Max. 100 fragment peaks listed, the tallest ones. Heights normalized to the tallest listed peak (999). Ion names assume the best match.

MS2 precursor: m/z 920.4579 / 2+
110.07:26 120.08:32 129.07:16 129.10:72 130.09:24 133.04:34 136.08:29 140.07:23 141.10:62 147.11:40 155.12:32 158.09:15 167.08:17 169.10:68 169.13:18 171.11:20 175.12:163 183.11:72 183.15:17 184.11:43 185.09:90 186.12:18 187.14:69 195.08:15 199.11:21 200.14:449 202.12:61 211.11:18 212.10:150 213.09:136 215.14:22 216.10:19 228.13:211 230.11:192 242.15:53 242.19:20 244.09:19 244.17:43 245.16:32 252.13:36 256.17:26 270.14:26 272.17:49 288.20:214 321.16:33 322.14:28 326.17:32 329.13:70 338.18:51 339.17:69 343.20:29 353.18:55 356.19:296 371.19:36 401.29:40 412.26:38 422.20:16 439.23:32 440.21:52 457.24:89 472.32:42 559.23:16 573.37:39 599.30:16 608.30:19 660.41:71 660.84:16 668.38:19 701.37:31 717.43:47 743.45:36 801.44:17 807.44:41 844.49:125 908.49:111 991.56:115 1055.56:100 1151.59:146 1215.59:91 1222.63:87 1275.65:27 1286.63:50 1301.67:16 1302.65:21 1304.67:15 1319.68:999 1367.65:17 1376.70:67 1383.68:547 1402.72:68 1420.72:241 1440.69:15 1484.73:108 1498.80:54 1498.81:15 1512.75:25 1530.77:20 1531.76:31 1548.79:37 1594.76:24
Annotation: y1+ at 175.12; y2+ at 288.20; y3+ at 401.29; y4+ at 472.32; y5+ at 573.37; y7+ at 807.44; y8+ at 908.49; y9+ at 1055.56; y10+ at 1215.59; y10++ at 608.30; y11+ at 1286.63; y12+ at 1383.68; y13+ at 1484.73; b2+ at 228.13; b3+ at 356.19; b4+ at 457.24; y1-NH3+ at 158.09; y8-CH4SO+ at 844.49; y9-CH4SO+ at 991.56; y10-CH4SO+ at 1151.59; y10-H2O++ at 599.30; y11-CH4SO+ at 1222.63; y12-CH4SO+ at 1319.68; y13-CH4SO+ at 1420.72; y14-CH4SO+ at 1548.79; y14-H2O+ at 1594.76; b2-NH3+ at 211.11; b3-H2O+ at 338.18; b3-NH3+ at 339.17; b4-H2O+ at 439.23; b4-NH3+ at 440.21; a2+ at 200.14; int(PA-CO) at 141.10; int(PA) at 169.10; int(TP-CO) at 171.11; int(TP) at 199.11; int(QT-CO) at 202.12; int(QT-H2O) at 212.10; int(QT) at 230.11; int(LQ) at 242.15; int(TPA-H2O) at 252.13; int(TPA) at 270.14; int(PAC[Carbamidomethyl]) at 329.13; int(LQT) at 343.20; Imm-F at 120.08; Imm-C(cam) at 133.04
Matches:
- NLQTPAC[Carbamidomethyl]FTM[Oxidation]STALLR (0.99)
Mods: carbamidomethylation on C7 and oxidation on M10; Elemental formula: C78H130N22O25S2; Bonds covered: 13 of 15; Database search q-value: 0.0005; Observed mass: 1838.901 Da; Residues whose order the peaks leave open: N1-L2, M10-S11

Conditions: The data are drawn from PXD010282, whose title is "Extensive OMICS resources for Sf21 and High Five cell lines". The study's record names Spodoptera frugiperda and Trichoplusia ni. Recorded for this sample: strain: Sf21; material: cells; extract: tryptic peptides, high pH reversed-phase prefractionated; method: MaxQuant Andromeda peak list, HCD FTMS. Enzyme: trypsin. The software merged each recognised isotope cluster into one peak at charge 1.